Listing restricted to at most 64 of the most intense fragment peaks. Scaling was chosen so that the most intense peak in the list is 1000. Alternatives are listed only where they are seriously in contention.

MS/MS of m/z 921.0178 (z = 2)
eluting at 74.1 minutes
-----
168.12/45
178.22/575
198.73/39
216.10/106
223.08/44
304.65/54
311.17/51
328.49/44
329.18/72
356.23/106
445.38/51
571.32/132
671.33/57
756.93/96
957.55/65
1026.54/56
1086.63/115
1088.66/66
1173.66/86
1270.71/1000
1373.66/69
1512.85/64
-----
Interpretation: NITK(+114.04)LKDEVKAASPGR 0.60
Precursor neutral mass: 1840.021 Da
Fragment matches:
1270.71  y12
571.32  b4
356.23  internal K(+114.04)L
756.93  b13^2
329.18  b3
1512.85  b13
311.17  b3-18

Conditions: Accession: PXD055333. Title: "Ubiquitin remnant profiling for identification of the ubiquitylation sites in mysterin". Organism(s): Homo sapiens. Recorded for this sample: strain: HEK293T; material: cells; genotype: mysterin wild type overexpression; extract: K-ε-GG ubiquitin remnant peptide enrichment. Protease used: trypsin. MS/MS on Orbitrap Fusion Lumos, fragmentation by HCD.